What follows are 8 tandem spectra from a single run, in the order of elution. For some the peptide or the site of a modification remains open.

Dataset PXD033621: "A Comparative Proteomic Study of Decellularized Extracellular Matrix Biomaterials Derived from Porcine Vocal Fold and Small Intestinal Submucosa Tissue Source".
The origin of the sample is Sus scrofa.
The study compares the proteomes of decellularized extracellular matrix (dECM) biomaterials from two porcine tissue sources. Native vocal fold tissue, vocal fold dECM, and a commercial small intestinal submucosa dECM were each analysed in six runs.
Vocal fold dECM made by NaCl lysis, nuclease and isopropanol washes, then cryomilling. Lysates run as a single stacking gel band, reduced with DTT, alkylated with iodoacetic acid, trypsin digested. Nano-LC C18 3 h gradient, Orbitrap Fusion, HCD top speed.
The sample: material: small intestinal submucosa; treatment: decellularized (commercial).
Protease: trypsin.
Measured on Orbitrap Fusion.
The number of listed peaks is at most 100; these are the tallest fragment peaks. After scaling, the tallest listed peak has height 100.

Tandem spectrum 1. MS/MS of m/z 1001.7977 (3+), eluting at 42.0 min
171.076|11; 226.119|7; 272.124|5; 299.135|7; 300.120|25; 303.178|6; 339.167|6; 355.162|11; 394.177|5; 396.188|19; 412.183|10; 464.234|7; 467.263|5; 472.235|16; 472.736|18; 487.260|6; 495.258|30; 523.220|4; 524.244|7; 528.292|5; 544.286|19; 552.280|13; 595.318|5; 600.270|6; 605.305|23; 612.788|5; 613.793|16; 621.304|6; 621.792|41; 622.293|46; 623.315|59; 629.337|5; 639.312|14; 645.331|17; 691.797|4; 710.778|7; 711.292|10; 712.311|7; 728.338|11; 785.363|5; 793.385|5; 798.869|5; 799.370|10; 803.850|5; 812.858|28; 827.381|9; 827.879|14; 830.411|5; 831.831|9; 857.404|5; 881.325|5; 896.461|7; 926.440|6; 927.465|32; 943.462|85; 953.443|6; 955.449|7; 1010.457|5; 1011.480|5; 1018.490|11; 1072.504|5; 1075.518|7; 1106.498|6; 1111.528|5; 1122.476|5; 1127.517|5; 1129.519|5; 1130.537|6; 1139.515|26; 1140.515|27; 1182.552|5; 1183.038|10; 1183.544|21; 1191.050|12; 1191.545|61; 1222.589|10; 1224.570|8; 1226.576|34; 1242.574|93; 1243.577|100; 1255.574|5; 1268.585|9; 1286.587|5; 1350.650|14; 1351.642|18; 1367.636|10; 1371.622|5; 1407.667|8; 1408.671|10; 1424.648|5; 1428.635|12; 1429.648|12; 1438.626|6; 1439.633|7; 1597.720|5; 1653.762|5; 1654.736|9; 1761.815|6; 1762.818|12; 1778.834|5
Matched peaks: 303.178 (y3), 487.260 (y5), 544.286 (y6), 645.331 (y7), 830.411 (y9), 943.462 (y10), 472.235 (y10++), 1072.504 (y11), 1129.519 (y12), 1242.574 (y13), 621.792 (y13++), 1371.622 (y14), 1428.635 (y15), 798.869 (y17++), 1653.762 (y18), 827.381 (y18++), 1191.050 (y25++), 1226.576 (y26++), 396.188 (b5), 495.258 (b6), 552.280 (b7), 623.315 (b8), 793.385 (b10), 1018.490 (b12), 1075.518 (b13), 1222.589 (b14), 1350.650 (b15), 1407.667 (b16), 1761.815 (b20), 926.440 (y10-NH3), 1111.528 (y12-H2O), 1224.570 (y13-H2O), 612.788 (y13-H2O++), 605.305 (b8-H2O), 467.263 (a6), 595.318 (a8), 171.076 (internal P[Oxidation]G), 226.119 (internal PQ), 272.124 (internal TGP[Oxidation]), 299.135 (internal P[Oxidation]GQ), 300.120 (internal GEP[Oxidation]), 339.167 (internal PP[Oxidation]GA), 355.162 (internal PAGE), 472.736 (y10++ M+1), 622.293 (y13++ M+1), 827.879 (y18++ M+1), 1243.577 (y13 M+1), 1408.671 (b16 M+1), 1429.648 (y15 M+1), 1762.818 (b20 M+1)
Best hit: GPP[Oxidation]GAVGAP[Oxidation]GPQGFQGPAGEP[Oxidation]GEP[Oxidation]GQTGP[Oxidation]AGAR (0.60) or GP[Oxidation]PGAVGAP[Oxidation]GPQGFQGPAGEP[Oxidation]GEP[Oxidation]GQTGP[Oxidation]AGAR (0.10) or something unlisted (0.30)

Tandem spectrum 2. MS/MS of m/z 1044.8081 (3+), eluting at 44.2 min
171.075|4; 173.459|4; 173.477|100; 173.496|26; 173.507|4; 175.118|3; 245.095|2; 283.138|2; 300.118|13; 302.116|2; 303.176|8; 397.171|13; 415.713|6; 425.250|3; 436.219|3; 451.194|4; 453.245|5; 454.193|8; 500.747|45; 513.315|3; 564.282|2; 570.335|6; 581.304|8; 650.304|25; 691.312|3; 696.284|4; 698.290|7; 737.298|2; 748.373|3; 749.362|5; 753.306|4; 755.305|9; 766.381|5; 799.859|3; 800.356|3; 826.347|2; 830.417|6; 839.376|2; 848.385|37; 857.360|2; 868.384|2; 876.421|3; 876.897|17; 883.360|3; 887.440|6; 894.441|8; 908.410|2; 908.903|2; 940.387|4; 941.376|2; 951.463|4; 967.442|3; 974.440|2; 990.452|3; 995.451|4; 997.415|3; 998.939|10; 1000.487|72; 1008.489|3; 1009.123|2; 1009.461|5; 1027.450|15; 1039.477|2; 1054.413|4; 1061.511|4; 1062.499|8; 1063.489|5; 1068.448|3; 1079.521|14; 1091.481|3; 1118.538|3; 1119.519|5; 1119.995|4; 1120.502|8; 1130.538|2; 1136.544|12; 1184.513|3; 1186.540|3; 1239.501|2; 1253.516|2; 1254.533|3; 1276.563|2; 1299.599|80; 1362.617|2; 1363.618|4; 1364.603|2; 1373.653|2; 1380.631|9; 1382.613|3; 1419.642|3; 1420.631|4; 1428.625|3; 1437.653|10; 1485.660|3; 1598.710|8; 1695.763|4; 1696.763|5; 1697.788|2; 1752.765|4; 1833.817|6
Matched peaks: 175.118 (y1), 303.176 (y3), 513.315 (y5), 570.335 (y6), 830.417 (y8), 415.713 (y8++), 887.440 (y9), 1000.487 (y10), 500.747 (y10++), 1299.599 (y13), 650.304 (y13++), 1485.660 (y15), 1598.710 (y16), 799.859 (y16++), 1695.763 (y17), 848.385 (y17++), 876.897 (y18++), 998.939 (y20++), 1027.450 (y21++), 1091.481 (y23++), 1119.995 (y24++), 1276.563 (y27++), 283.138 (b3), 453.245 (b5), 581.304 (b6), 766.381 (b8), 894.441 (b9), 951.463 (b10), 1008.489 (b11), 1079.521 (b12), 1136.544 (b13), 1380.631 (b15), 1437.653 (b16), 1833.817 (b20), 839.376 (y17-H2O++), 868.384 (y18-NH3++), 995.451 (y21-CH4SO++), 436.219 (b5-NH3), 564.282 (b6-NH3), 748.373 (b8-H2O), 749.362 (b8-NH3), 1061.511 (b12-H2O), 1062.499 (b12-NH3), 1118.538 (b13-H2O), 1119.519 (b13-NH3), 1362.617 (b15-H2O), 1419.642 (b16-H2O), 1420.631 (b16-NH3), 425.250 (a5), 171.075 (internal GP[Oxidation]), 245.095 (internal P[Oxidation]M), 300.118 (internal P[Oxidation]GE), 302.116 (internal GP[Oxidation]M), 397.171 (internal PP[Oxidation]GE), 800.356 (y16++ M+1), 1120.502 (y24++ M+1), 1696.763 (y17 M+1)
Best hit: GPQGLQGQQGGAGP[Oxidation]MGPP[Oxidation]GEP[Oxidation]GEP[Oxidation]GP[Oxidation]M[Oxidation]GPIGAR (0.45) or GPQGLQGQQGGAGPM[Oxidation]GPP[Oxidation]GEP[Oxidation]GEP[Oxidation]GP[Oxidation]M[Oxidation]GPIGAR (0.30) or something unlisted (0.25)

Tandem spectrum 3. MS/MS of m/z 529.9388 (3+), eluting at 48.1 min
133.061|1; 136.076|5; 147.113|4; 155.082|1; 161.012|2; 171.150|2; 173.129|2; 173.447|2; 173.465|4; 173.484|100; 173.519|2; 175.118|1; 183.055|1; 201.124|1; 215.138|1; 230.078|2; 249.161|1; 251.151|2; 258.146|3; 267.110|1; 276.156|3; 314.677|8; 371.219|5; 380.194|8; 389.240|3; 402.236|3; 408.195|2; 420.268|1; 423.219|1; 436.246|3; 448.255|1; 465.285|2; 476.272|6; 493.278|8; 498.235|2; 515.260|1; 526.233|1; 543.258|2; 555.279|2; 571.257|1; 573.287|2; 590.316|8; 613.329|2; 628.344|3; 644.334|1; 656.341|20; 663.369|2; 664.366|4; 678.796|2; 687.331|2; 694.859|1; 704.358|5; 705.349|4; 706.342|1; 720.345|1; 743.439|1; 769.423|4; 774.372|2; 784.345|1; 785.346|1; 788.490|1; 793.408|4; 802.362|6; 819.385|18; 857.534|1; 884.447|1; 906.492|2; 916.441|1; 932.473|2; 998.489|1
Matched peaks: 147.113 (y1), 276.156 (y2), 389.240 (y3), 476.272 (y4), 590.316 (y5), 704.358 (y6), 819.385 (y7), 932.473 (y8), 380.194 (b3), 493.278 (b4), 656.341 (b5), 769.423 (b6), 884.447 (b7), 998.489 (b8), 258.146 (y2-H2O), 573.287 (y5-NH3), 687.331 (y6-NH3), 802.362 (y7-NH3), 215.138 (a2), 465.285 (a4), 628.344 (a5), 543.258 (internal EHLY), 136.076 (Y immonium)
Best hit: LEHLYLN[Deamidated]NNSIEK (0.90) or LEHLYLNN[Deamidated]NSIEK (0.10)
From protein: Proline and arginine rich end leucine rich repeat protein (PRELP, A0A8D0N186)
Location: 355-367

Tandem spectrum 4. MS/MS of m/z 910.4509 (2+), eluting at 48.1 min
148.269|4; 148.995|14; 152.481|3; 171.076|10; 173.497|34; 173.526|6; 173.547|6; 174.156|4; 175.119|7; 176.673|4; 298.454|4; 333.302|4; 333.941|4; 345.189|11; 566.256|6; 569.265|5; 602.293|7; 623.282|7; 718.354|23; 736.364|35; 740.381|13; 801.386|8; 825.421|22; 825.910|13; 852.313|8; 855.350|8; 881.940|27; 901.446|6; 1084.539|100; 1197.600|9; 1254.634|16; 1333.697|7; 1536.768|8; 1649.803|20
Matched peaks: 175.119 (y1), 345.189 (y3), 602.293 (y6), 801.386 (y9), 1084.539 (y12), 1197.600 (y13), 1254.634 (y14), 740.381 (y16++), 1536.768 (y17), 1649.803 (y18), 825.421 (y18++), 881.940 (y19++), 171.076 (b2), 566.256 (b6), 623.282 (b7), 736.364 (b8), 718.354 (b8-H2O), 901.446 (precursor-H2O++)
Best hit: GP[Oxidation]P[Oxidation]GPQGLP[Oxidation]GLAGAAGEP[Oxidation]GR (0.75) or something unlisted (0.25)

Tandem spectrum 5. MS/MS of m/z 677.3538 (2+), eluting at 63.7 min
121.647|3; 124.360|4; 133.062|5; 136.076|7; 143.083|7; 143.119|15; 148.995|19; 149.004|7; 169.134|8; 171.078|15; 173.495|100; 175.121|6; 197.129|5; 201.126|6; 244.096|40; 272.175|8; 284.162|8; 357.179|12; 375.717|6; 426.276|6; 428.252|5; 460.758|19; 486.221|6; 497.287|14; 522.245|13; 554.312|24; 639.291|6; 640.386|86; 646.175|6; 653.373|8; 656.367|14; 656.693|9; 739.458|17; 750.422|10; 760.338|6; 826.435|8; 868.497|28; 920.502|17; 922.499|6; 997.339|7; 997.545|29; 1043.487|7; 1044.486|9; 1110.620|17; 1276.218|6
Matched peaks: 175.121 (y1), 272.175 (y2), 640.386 (y6), 739.458 (y7), 868.497 (y8), 997.545 (y9), 1110.620 (y10), 244.096 (b2), 357.179 (b3), 486.221 (b4), 284.162 (internal VPS)
Best hit: N[Deamidated]QLEEVPSALPR (0.70) or NQ[Deamidated]LEEVPSALPR (0.25)
From protein: Proline and arginine rich end leucine rich repeat protein (PRELP, A0A8D0N186)
Location: 202-213

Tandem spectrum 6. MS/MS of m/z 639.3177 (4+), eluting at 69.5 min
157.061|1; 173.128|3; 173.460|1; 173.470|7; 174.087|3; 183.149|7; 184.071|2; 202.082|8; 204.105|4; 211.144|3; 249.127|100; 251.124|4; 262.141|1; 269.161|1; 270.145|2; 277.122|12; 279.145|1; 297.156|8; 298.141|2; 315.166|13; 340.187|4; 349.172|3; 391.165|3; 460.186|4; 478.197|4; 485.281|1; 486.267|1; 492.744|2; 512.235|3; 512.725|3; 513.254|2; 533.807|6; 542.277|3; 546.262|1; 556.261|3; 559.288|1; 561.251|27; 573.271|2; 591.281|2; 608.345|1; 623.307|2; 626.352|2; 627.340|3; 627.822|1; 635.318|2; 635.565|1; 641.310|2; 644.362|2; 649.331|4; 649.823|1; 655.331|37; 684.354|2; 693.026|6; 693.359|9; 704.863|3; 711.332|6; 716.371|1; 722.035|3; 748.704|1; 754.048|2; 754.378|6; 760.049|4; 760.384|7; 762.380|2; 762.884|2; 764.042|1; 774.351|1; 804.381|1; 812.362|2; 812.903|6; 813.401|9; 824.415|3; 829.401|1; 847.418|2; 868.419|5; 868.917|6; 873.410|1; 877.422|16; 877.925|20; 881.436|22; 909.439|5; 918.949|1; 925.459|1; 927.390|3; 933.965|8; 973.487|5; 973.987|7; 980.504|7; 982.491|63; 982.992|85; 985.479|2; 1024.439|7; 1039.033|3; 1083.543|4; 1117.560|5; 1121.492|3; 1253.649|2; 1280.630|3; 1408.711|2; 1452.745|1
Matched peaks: 262.141 (y2), 349.172 (y3), 512.235 (y4), 711.332 (y6), 824.415 (y7), 881.436 (y8), 980.504 (y9), 1117.560 (y10), 559.288 (y10++), 1280.630 (y11), 1408.711 (y12), 704.863 (y12++), 762.380 (y13++), 812.903 (y14++), 877.422 (y15++), 933.965 (y16++), 982.491 (y17++), 655.331 (y17+++), 1039.033 (y18++), 693.026 (y18+++), 722.035 (y19+++), 760.049 (y20+++), 277.122 (b2), 391.165 (b3), 478.197 (b4), 591.281 (b5), 804.381 (y14-NH3++), 868.419 (y15-H2O++), 868.917 (y15-NH3++), 925.459 (y16-NH3++), 973.487 (y17-H2O++), 973.987 (y17-NH3++), 460.186 (b4-H2O), 573.271 (b5-H2O), 249.127 (a2), 174.087 (internal NS-CO), 183.149 (internal LP-CO), 184.071 (internal NS-H2O), 202.082 (internal NS), 211.144 (internal LP), 297.156 (internal INS-H2O), 315.166 (internal INS), 340.187 (internal PIE), 556.261 (internal PIETD), 684.354 (internal PIETDK), 693.359 (y18+++ M+1), 760.384 (y20+++ M+1), 762.884 (y13++ M+1), 813.401 (y14++ M+1), 877.925 (y15++ M+1), 982.992 (y17++ M+1)
Best hit: M[Dioxidation]INSLPIETDKYHVGLAQYSDK (0.90)

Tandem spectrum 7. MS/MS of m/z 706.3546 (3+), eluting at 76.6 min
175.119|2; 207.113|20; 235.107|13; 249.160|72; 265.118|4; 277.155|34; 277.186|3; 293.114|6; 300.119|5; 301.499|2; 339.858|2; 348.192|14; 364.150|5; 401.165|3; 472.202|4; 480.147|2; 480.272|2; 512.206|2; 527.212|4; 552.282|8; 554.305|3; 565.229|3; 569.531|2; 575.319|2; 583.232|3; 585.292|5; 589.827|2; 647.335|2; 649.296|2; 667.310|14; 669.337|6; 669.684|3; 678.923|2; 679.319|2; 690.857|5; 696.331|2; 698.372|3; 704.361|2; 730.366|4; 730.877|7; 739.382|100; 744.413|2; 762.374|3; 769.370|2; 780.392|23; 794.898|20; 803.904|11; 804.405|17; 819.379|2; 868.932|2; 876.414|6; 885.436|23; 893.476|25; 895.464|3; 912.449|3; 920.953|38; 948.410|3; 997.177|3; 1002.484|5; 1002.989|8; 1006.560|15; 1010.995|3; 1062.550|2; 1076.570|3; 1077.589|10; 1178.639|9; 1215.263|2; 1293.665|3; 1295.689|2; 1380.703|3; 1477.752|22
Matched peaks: 552.282 (y4), 667.310 (y5), 780.392 (y6), 893.476 (y7), 1006.560 (y8), 1077.589 (y9), 1178.639 (y10), 589.827 (y10++), 1293.665 (y11), 647.335 (y11++), 1380.703 (y12), 690.857 (y12++), 1477.752 (y13), 739.382 (y13++), 803.904 (y14++), 885.436 (y15++), 920.953 (y16++), 1002.484 (y17++), 277.155 (b2), 348.192 (b3), 649.296 (y5-H2O), 762.374 (y6-H2O), 794.898 (y14-H2O++), 249.160 (a2), 207.113 (internal YA-CO), 235.107 (internal YA), 265.118 (internal YE-CO), 293.114 (internal YE), 300.119 (internal PSD), 364.150 (internal AYE), 401.165 (internal PSDT), 472.202 (internal PSDTA), 527.212 (internal YAYE), 585.292 (internal PSDTAL), 804.405 (y14++ M+1), 1002.989 (y17++ M+1)
Best hit: LYAYEPSDTALLLDNM[Dioxidation]KK (0.90)
From protein: Anterior gradient 2, protein disulphide isomerase family member (AGR2, A0A8W4FA10)
Location: 149-166

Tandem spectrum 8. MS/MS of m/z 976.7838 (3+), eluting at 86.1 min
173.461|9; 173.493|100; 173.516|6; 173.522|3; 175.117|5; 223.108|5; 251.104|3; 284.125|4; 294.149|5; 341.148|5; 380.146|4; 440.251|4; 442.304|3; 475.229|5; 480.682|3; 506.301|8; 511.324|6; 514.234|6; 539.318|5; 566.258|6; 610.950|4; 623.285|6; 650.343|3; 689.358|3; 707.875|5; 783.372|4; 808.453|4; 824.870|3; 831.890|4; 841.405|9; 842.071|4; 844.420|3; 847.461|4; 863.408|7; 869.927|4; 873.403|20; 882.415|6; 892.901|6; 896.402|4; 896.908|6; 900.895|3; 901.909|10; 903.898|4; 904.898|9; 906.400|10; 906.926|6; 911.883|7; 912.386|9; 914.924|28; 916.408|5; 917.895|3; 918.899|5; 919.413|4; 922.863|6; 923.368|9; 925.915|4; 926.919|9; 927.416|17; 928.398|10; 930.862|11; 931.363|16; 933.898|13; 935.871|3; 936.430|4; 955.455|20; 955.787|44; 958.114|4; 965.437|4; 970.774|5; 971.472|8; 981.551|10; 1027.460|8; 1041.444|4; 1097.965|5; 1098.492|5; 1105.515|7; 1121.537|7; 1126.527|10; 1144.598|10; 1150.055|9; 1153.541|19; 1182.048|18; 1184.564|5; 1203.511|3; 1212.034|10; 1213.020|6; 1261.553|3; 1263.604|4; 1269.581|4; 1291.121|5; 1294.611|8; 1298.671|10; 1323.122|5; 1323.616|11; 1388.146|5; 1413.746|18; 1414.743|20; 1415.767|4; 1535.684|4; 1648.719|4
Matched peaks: 294.149 (y2), 506.301 (y4), 1535.684 (y13), 1648.719 (y14), 824.870 (y14++), 873.403 (y15++), 901.909 (y16++), 1153.541 (y21++), 1182.048 (y22++), 1294.611 (y24++), 1323.122 (y25++), 882.415 (y25+++), 284.125 (b3), 341.148 (b4), 566.258 (b6), 623.285 (b7), 1027.460 (b11), 514.234 (b11++), 1126.527 (b12), 831.890 (b18++), 896.402 (b19++), 1041.444 (b21++), 1097.965 (b22++), 1212.034 (b24++), 442.304 (y4-CH4SO), 841.405 (y15-CH4SO++), 892.901 (y16-H2O++), 1121.537 (y21-CH4SO++), 1150.055 (y22-CH4SO++), 1291.121 (y25-CH4SO++), 1203.511 (b24-NH3++), 955.455 (precursor-CH4SO+++), 970.774 (precursor-H2O+++), 896.908 (b19++ M+1), 955.787 (precursor-CH4SO+++ M+1), 1323.616 (y25++ M+1)
Best hit: GPEGPQGPP[Oxidation]GHVGPP[Oxidation]GPDEC[Carboxymethyl]EILDIVM[Oxidation]K (0.65) or something unlisted (0.35)